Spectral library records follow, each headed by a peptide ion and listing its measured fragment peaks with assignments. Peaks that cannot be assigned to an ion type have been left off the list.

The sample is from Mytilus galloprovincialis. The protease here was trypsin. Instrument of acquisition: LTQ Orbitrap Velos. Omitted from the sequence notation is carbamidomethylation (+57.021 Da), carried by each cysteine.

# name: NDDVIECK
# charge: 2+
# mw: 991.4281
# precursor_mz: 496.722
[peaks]
peak 129.102 / 12 y1-H2O;
peak 130.086 / 9 y1-NH3;
peak 133.043 / 7 imm(C(cam));
peak 147.113 / 18 y1;
peak 185.165 / 8 internal VI-CO;
peak 187.108 / 16 internal DV-CO;
peak 202.082 / 27 a2;
peak 203.066 / 6 internal DD-CO;
peak 212.067 / 6 b2-H2O;
peak 213.051 / 20 b2-NH3;
peak 213.160 / 4 internal VI;
peak 215.103 / 9 internal DV;
peak 215.139 / 7 internal IE-CO;
peak 230.077 / 56 b2;
peak 231.062 / 10 internal DD;
peak 243.134 / 10 internal IE;
peak 262.085 / 5 internal EC-CO;
peak 272.070 / 4 internal EC-H2O;
peak 289.133 / 13 y2-H2O;
peak 290.081 / 9 internal EC;
peak 290.117 / 10 y2-NH3;
peak 307.143 / 100 y2;
peak 327.093 / 4 b3-H2O;
peak 328.077 / 12 b3-NH3;
peak 328.187 / 5 internal DVI;
peak 330.130 / 7 internal DDV;
peak 345.104 / 38 b3;
peak 403.165 / 7 internal IEC;
peak 416.178 / 4 a4;
peak 418.176 / 56 y3-H2O;
peak 436.186 / 48 y3;
peak 444.173 / 5 b4;
peak 549.271 / 68 y4;
peak 648.340 / 26 y5;
peak 763.366 / 32 y6;
peak 878.394 / 13 y7
END
ID confidence: 0.99

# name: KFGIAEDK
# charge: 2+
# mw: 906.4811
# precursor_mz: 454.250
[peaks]
peak 120.081 / 7 imm(F);
peak 129.102 / 44 y1-H2O;
peak 130.086 / 11 y1-NH3;
peak 143.118 / 11 internal GI-CO;
peak 147.113 / 23 y1;
peak 171.113 / 11 internal GI;
peak 173.092 / 7 internal AE-CO;
peak 201.087 / 8 internal AE;
peak 205.097 / 6 internal FG;
peak 217.082 / 6 internal ED-CO;
peak 242.150 / 9 internal GIA;
peak 244.129 / 7 y2-H2O;
peak 245.077 / 6 internal ED;
peak 245.113 / 6 y2-NH3;
peak 258.161 / 7 b2-H2O;
peak 259.145 / 7 b2-NH3;
peak 262.140 / 51 y2;
peak 276.170 / 8 b2;
peak 316.113 / 7 internal AED;
peak 318.181 / 7 internal FGI;
peak 371.192 / 5 internal GIAE;
peak 373.170 / 13 y3-H2O;
peak 389.218 / 5 internal FGIA;
peak 391.182 / 13 y3;
peak 445.735 / 32 precursor-NH3(2+);
peak 462.219 / 28 y4;
peak 575.303 / 6 y5;
peak 632.325 / 80 y6;
peak 761.382 / 15 b7;
peak 779.393 / 100 y7
END
ID confidence: 0.99

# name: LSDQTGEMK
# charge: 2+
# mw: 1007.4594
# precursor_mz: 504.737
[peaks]
peak 129.102 / 34 y1-H2O;
peak 130.086 / 26 y1-NH3;
peak 131.082 / 7 internal TG-CO;
peak 141.066 / 10 internal TG-H2O;
peak 147.113 / 44 y1;
peak 159.076 / 35 internal TG;
peak 169.061 / 12 internal GE-H2O;
peak 173.128 / 61 a2;
peak 175.071 / 18 internal SD-CO;
peak 183.113 / 10 b2-H2O;
peak 185.056 / 15 internal SD-H2O;
peak 187.071 / 35 internal GE;
peak 201.123 / 37 b2;
peak 203.066 / 26 internal SD;
peak 244.092 / 21 internal DQ;
peak 278.153 / 54 y2;
peak 288.118 / 22 internal TGE;
peak 331.124 / 7 internal SDQ;
peak 389.185 / 12 y3-H2O;
peak 464.218 / 31 y4;
peak 565.264 / 44 y5;
peak 675.315 / 7 y6-H2O;
peak 676.295 / 26 y6-NH3;
peak 693.325 / 25 y6;
peak 808.349 / 55 y7;
peak 877.372 / 13 y8-H2O;
peak 895.380 / 100 y8
END
ID confidence: 0.99

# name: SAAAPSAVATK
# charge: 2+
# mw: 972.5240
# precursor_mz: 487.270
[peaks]
peak 129.102 / 22 y1-H2O;
peak 130.086 / 8 y1-NH3;
peak 131.081 / 53 a2;
peak 141.103 / 3 internal AP-CO;
peak 143.082 / 5 internal AA;
peak 143.118 / 3 internal AV-CO;
peak 145.097 / 3 internal AT-CO;
peak 147.113 / 18 y1;
peak 157.097 / 27 internal PS-CO;
peak 159.076 / 100 b2;
peak 167.081 / 64 internal PS-H2O;
peak 169.097 / 5 internal AP;
peak 171.113 / 7 internal AV;
peak 173.092 / 6 internal AT;
peak 185.092 / 47 internal PS;
peak 212.103 / 8 b3-H2O;
peak 230.113 / 77 b3;
peak 238.118 / 42 internal APS-H2O;
peak 240.134 / 5 internal AAP;
peak 248.160 / 12 y2;
peak 256.129 / 33 internal APS;
peak 258.145 / 14 internal SAV;
peak 273.153 / 4 a4;
peak 301.151 / 6 b4;
peak 319.196 / 16 y3;
peak 337.197 / 32 y7(2+);
peak 355.198 / 11 internal PSAV;
peak 372.713 / 4 y8(2+);
peak 418.266 / 6 y4;
peak 426.236 / 12 internal PSAVA;
peak 576.332 / 9 y6;
peak 655.377 / 8 y7-H2O;
peak 673.386 / 88 y7;
peak 744.424 / 19 y8;
peak 815.461 / 24 y9
END
ID confidence: 0.99

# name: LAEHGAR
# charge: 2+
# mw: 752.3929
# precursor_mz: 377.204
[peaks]
peak 157.133 / 30 a2;
peak 158.092 / 25 y1-NH3;
peak 175.119 / 88 y1;
peak 185.128 / 44 b2;
peak 220.622 / 51 y4(2+);
peak 226.119 / 21 b4(2+);
peak 276.137 / 41 y5-H2O(2+);
peak 285.143 / 50 y5(2+);
peak 303.177 / 92 y3;
peak 320.661 / 100 y6(2+);
peak 368.202 / 11 precursor-H2O(2+);
peak 440.235 / 77 y4;
peak 569.278 / 84 y5;
peak 640.315 / 52 y6
END
ID confidence: 0.95